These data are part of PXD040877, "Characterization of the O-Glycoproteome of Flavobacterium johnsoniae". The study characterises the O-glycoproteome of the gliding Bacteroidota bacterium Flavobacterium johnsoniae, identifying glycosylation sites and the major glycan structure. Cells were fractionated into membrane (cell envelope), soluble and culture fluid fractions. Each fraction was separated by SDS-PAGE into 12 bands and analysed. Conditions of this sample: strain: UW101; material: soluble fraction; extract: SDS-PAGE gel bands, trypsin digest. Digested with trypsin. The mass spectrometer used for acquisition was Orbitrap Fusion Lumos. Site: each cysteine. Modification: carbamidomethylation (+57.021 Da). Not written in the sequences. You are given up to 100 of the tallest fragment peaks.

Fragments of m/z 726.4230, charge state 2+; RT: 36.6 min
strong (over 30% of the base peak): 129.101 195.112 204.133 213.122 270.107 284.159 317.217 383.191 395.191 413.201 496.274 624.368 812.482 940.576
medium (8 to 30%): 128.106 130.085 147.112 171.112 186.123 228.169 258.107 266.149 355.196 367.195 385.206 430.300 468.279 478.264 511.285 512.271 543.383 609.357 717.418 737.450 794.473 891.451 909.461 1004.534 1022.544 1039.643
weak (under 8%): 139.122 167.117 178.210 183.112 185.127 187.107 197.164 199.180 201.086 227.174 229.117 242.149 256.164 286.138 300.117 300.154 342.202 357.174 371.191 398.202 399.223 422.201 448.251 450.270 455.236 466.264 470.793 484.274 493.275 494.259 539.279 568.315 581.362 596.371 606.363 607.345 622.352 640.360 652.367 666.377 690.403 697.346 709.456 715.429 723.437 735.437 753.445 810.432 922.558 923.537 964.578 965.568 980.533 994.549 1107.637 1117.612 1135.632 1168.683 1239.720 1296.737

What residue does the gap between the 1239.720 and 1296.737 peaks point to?
It works out to 57.017, which fits glycine (G) (residue mass 57.021).

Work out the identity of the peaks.
- 147.112: y1 +K
- 204.133: y2 +G
- 317.217: y3 +I
- 430.300: y4 +L
- 543.383: y5 +I
- 715.429: y7 +GD
- 812.482: y8 +P
- 940.576: y9 +K
- 470.793: y9++
- 1039.643: y10 +V
- 1168.683: y11 +E
- 1239.720: y12 +A
- 1296.737: y13 +G
- 213.122: b2 +[Acetyl]-IG
- 284.159: b3 +A
- 413.201: b4 +E
- 512.271: b5 +V
- 640.360: b6 +K
- 909.461: b9 +PGD
- 455.236: b9++
- 1022.544: b10 +I
- 1135.632: b11 +L
- 568.315: b11++
- 129.101: y1-H2O
- 130.085: y1-NH3
- 186.123: y2-H2O
- 187.107: y2-NH3
- 794.473: y8-H2O
- 922.558: y9-H2O
- 195.112: b2-H2O
- 266.149: b3-H2O
- 395.191: b4-H2O
- 494.259: b5-H2O
- 622.352: b6-H2O
- 891.451: b9-H2O
- 1004.534: b10-H2O
- 1117.612: b11-H2O
- 128.106: a1
- 185.127: a2
- 256.164: a3
- 385.206: a4
- 484.274: a5
- 994.549: a10
- 1107.637: a11
- 717.418: prec-H2O++
- 171.112: int(IG)
- 199.180: int(IL-CO)
- 201.086: int(AE)
- 227.174: int(IL)
- 228.169: int(VK)
- 229.117: int(EV)
- 258.107: int(GAE)
- 270.107: int(PGD)
- 286.138: int(GDI)
- 300.154: int(AEV)
- 342.202: int(DIL)
- 357.174: int(GAEV)
- 383.191: int(PGDI)
- 398.202: int(KPGD)
- 399.223: int(GDIL)
- 496.274: int(PGDIL)
- 609.357: int(PGDILI)

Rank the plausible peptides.
[Acetyl]-IGAEVKPGDILIGK
Certainty: 85%
Alternative assignments: another sequence or form, 15%

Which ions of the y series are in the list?
y1, y2, y3, y4, y5, y7, y8, y9, y10, y11, y12 and y13.

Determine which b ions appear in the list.
b2, b3, b4, b5, b6, b9, b10 and b11.

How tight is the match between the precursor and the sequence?
Taking 726.4270 as the calculated m/z, the error equals -5.6 ppm.